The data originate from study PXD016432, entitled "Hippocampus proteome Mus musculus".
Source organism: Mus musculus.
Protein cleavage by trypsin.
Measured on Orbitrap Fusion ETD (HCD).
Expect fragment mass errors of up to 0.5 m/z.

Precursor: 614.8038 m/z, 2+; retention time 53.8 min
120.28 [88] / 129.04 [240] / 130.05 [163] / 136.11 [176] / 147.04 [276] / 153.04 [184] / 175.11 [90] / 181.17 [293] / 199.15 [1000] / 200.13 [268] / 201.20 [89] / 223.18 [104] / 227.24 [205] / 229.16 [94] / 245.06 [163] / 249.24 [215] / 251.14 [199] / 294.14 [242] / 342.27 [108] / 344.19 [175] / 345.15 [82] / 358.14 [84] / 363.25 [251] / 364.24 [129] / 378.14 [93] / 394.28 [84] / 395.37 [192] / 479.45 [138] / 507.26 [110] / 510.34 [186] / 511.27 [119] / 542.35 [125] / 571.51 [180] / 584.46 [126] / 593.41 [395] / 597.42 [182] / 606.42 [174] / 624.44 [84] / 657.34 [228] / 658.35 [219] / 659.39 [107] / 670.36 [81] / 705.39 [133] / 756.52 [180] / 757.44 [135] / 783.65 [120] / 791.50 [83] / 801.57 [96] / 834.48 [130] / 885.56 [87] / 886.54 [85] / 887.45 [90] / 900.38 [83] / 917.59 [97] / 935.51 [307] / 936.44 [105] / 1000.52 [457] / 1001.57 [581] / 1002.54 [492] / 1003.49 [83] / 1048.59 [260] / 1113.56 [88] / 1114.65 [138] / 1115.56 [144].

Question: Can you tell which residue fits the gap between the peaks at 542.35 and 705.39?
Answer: Observed 163.04, residue mass 163.06, matched to tyrosine (Y).

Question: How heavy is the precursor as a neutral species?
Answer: (m/z − 1.00728) × 2 = 1227.593 Da.

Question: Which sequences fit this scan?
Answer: [Carbamyl]-HLTEYFTFK [0.85]

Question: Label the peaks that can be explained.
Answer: 935.51 = y7 | 181.17 = b1 | 147.04 = y1 | 1048.59 = y8 | 294.14 = y2 or b2 | 395.37 = y3 or b3 | 153.04 = a1 | 136.11 = imm Y | 705.39 = y5 | 834.48 = y6 or b6 | 542.35 = y4 | 936.44 = y7 13C | 917.59 = b7-H2O or y7-H2O | 120.28 = imm F

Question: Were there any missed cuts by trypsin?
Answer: It has none.